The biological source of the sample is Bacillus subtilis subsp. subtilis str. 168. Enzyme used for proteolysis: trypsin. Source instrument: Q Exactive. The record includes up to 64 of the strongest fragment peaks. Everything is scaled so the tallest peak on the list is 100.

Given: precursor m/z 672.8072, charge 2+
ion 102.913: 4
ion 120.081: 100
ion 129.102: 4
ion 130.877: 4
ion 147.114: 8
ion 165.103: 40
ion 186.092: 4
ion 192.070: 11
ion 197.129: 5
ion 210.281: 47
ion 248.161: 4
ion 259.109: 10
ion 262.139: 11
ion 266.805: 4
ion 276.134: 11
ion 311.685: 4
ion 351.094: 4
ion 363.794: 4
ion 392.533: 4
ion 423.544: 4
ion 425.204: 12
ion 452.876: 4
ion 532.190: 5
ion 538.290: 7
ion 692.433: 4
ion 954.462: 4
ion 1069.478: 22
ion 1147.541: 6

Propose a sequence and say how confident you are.
FQDSSNQIYDK
Confidence: 99%

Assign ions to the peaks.
120.081: immonium F, 1069.478: y9+, 425.204: y3+, 262.139: y2+, 276.134: b2+, 259.109: b2-NH3+, 147.114: y1+, 538.290: y4+, 954.462: y8+, 129.102: y1-H2O+

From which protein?
Uncharacterized protein YhgE (yhgE, P32399), residues 246 to 256.

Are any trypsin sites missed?
Zero.